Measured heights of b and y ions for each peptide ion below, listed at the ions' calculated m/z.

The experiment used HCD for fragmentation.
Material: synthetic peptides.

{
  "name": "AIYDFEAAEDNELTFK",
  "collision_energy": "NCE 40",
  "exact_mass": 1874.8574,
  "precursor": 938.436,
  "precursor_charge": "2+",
  "mzs": [147.11, 185.13, 294.18, 348.19, 395.23, 508.31, 637.36, 751.40, 866.43, 995.47, 1066.51, 1137.54, 1266.58],
  "intensities": [70, 100, 78, 6, 88, 52, 18, 25, 19, 15, 17, 21, 8],
  "assignment": ["y1", "b2", "y2", "b3", "y3", "y4", "y5", "y6", "y7", "y8", "y9", "y10", "y11"]
}

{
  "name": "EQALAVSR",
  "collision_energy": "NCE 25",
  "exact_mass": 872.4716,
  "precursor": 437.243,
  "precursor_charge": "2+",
  "mzs": [175.12, 258.11, 262.15, 273.17, 308.69, 329.15, 361.22, 372.72, 432.26, 545.34, 616.38],
  "intensities": [3, 12, 27, 4, 4, 6, 40, 1, 100, 37, 68],
  "assignment": ["y1", "b2", "y2", "y5(2+)", "y6(2+)", "b3", "y3", "y7(2+)", "y4", "y5", "y6"]
}

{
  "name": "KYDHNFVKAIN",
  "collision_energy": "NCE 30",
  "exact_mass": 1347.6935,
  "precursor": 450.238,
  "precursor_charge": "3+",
  "mzs": [133.06, 246.14, 272.63, 329.65, 403.19, 445.28, 452.72, 471.76, 516.77, 529.27, 544.25, 544.35, 552.29, 608.83, 610.81, 691.41, 904.43],
  "intensities": [100, 12, 18, 18, 9, 27, 9, 11, 12, 9, 32, 20, 34, 7, 25, 18, 14],
  "assignment": ["y1", "y2", "b4(2+)", "b5(2+)", "b6(2+)", "y4", "b7(2+)", "y8(2+)", "b8(2+)", "y9(2+)", "b4", "y5", "b9(2+)", "b10(2+)", "y10(2+)", "y6", "b7"]
}

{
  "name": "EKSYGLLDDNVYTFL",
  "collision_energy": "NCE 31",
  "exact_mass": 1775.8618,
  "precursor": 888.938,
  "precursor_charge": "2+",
  "mzs": [132.10, 258.14, 279.17, 345.18, 380.22, 508.24, 511.25, 543.28, 565.26, 568.27, 617.80, 678.35, 699.33, 749.86, 791.43, 823.39, 871.42, 906.46, 1021.48, 1135.53, 1234.59, 1397.66, 1498.71],
  "intensities": [5, 7, 100, 5, 12, 4, 2, 5, 2, 4, 6, 8, 2, 4, 8, 2, 2, 6, 5, 12, 21, 9, 7],
  "assignment": ["y1", "b2", "y2", "b3", "y3", "b4", "b9(2+)", "y4", "b5", "b10(2+)", "b11(2+)", "b6", "b12(2+)", "b13(2+)", "b7", "b14(2+)", "y7", "b8", "b9", "b10", "b11", "b12", "b13"]
}

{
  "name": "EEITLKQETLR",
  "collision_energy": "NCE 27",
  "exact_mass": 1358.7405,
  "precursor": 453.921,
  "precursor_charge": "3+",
  "mzs": [175.12, 259.09, 288.20, 387.73, 389.25, 444.27, 494.79, 518.29, 551.33, 593.32, 615.86, 646.35, 774.45, 887.53],
  "intensities": [9, 9, 5, 40, 14, 33, 100, 18, 46, 33, 5, 30, 14, 2],
  "assignment": ["y1", "b2", "y2", "y6(2+)", "y3", "y7(2+)", "y8(2+)", "y4", "y9(2+)", "b10(2+)", "y10(2+)", "y5", "y6", "y7"]
}

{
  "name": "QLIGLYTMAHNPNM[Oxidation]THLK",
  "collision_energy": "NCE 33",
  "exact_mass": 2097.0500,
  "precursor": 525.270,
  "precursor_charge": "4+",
  "mzs": [147.11, 242.15, 260.20, 355.23, 397.26, 412.26, 428.72, 498.30, 525.25, 525.34, 554.27, 589.79, 645.34, 655.31, 688.40, 705.83, 759.38, 787.37, 856.43, 872.42, 970.48, 1107.54],
  "intensities": [24, 32, 27, 11, 14, 27, 22, 16, 32, 19, 41, 49, 19, 59, 14, 100, 3, 51, 92, 24, 46, 14],
  "assignment": ["y1", "b2", "y2", "b3", "y3", "b4", "y7(2+)", "y4", "y13(3+)", "b5", "y9(2+)", "y10(2+)", "y5", "y11(2+)", "b6", "y12(2+)", "y6", "y13(2+)", "y7", "y15(2+)", "y8", "y9"]
}

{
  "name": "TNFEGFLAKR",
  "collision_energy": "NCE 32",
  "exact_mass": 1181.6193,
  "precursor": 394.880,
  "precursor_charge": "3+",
  "mzs": [175.12, 187.63, 216.10, 244.17, 303.21, 317.71, 346.22, 374.25, 410.74, 484.27, 487.34, 634.40, 691.42, 820.47, 967.54],
  "intensities": [41, 2, 18, 10, 16, 6, 24, 68, 9, 5, 58, 18, 100, 38, 1],
  "assignment": ["y1", "y3(2+)", "b2", "y4(2+)", "y2", "y5(2+)", "y6(2+)", "y3", "y7(2+)", "y8(2+)", "y4", "y5", "y6", "y7", "y8"]
}

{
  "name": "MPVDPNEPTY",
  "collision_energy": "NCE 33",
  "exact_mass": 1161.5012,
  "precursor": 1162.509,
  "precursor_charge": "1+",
  "mzs": [182.08, 229.10, 283.13, 328.17, 380.18, 443.20, 509.22, 540.25, 623.27, 654.29, 720.32, 783.33, 835.35, 880.39, 981.43, 1031.47],
  "intensities": [4, 11, 29, 18, 100, 86, 13, 6, 2, 24, 63, 70, 10, 2, 4, 6],
  "assignment": ["y1", "b2", "y2", "b3", "y3", "b4", "y4", "b5", "y5", "b6", "y6", "b7", "y7", "b8", "b9", "y9"]
}

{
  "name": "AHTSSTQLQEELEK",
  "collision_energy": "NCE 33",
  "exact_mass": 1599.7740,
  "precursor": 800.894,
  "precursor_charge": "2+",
  "mzs": [147.11, 209.10, 276.16, 310.15, 389.24, 397.18, 413.71, 484.22, 518.28, 542.26, 585.26, 606.78, 647.32, 713.32, 765.38, 775.38, 826.41, 888.47, 954.46, 1016.53, 1083.51, 1117.57, 1204.61, 1212.55, 1291.64, 1325.63, 1392.69, 1454.68],
  "intensities": [9, 100, 7, 24, 7, 3, 1, 2, 7, 2, 1, 2, 8, 5, 12, 8, 6, 8, 4, 4, 3, 7, 8, 5, 21, 2, 34, 2],
  "assignment": ["y1", "b2", "y2", "b3", "y3", "b4", "b8(2+)", "b5", "y4", "b10(2+)", "b6", "b11(2+)", "y5", "b7", "y13(2+)", "y6", "b8", "y7", "b9", "y8", "b10", "y9", "y10", "b11", "y11", "b12", "y12", "b13"]
}

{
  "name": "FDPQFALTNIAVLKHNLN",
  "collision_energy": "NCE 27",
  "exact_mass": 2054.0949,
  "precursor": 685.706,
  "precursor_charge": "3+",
  "mzs": [133.06, 263.10, 454.77, 488.21, 497.25, 618.86, 625.34, 635.28, 675.40, 710.92, 738.43, 784.45, 837.49, 848.48, 897.01, 908.53, 954.52],
  "intensities": [5, 41, 5, 9, 9, 14, 14, 9, 23, 41, 18, 100, 23, 23, 100, 23, 9],
  "assignment": ["y1", "b2", "y8(2+)", "b4", "y4", "y11(2+)", "y5", "b5", "y12(2+)", "y13(2+)", "y6", "y14(2+)", "y7", "y15(2+)", "y16(2+)", "y8", "y17(2+)"]
}

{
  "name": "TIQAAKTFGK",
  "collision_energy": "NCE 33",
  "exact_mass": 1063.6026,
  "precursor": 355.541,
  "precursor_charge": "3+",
  "mzs": [147.11, 204.13, 215.14, 290.68, 326.19, 343.20, 351.20, 361.71, 425.74, 452.25, 482.28, 580.35, 651.38, 722.42, 850.48],
  "intensities": [65, 100, 20, 9, 9, 7, 64, 13, 3, 92, 3, 31, 48, 42, 6],
  "assignment": ["y1", "y2", "b2", "y5(2+)", "y6(2+)", "b3", "y3", "y7(2+)", "y8(2+)", "y4", "y9(2+)", "y5", "y6", "y7", "y8"]
}

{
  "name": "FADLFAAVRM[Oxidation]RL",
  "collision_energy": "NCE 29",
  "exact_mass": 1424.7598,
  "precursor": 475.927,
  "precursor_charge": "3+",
  "mzs": [219.11, 334.14, 416.74, 447.22, 490.28, 546.82, 604.33, 639.85],
  "intensities": [18, 11, 5, 1, 19, 23, 100, 63],
  "assignment": ["b2", "b3", "y7(2+)", "b4", "y8(2+)", "y9(2+)", "y10(2+)", "y11(2+)"]
}

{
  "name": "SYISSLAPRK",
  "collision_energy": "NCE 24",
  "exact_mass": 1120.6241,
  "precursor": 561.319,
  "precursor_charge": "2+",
  "mzs": [147.11, 251.10, 364.19, 379.73, 400.27, 436.27, 451.22, 471.30, 517.80, 584.39, 651.33, 671.42, 722.37, 758.45, 871.54],
  "intensities": [1, 58, 21, 10, 18, 53, 9, 28, 7, 19, 1, 26, 3, 100, 38],
  "assignment": ["y1", "b2", "b3", "y7(2+)", "y3", "y8(2+)", "b4", "y4", "y9(2+)", "y5", "b6", "y6", "b7", "y7", "y8"]
}

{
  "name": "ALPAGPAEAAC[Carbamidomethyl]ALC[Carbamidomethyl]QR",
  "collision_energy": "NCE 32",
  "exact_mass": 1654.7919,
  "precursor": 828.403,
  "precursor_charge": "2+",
  "mzs": [175.12, 185.13, 282.18, 303.18, 353.22, 410.24, 463.21, 576.29, 623.79, 647.33, 652.30, 687.82, 707.37, 736.34, 778.41, 792.88, 807.36, 878.40, 949.43, 1009.48, 1078.48, 1149.51, 1246.57, 1303.59, 1374.63, 1471.68],
  "intensities": [7, 4, 7, 4, 1, 5, 14, 9, 16, 12, 18, 3, 1, 100, 1, 3, 26, 34, 41, 1, 23, 11, 37, 32, 13, 10],
  "assignment": ["y1", "b2", "b3", "y2", "b4", "b5", "y3", "y4", "y11(2+)", "y5", "y12(2+)", "y13(2+)", "b8", "y14(2+)", "b9", "y15(2+)", "y6", "y7", "y8", "b11", "y9", "y10", "y11", "y12", "y13", "y14"]
}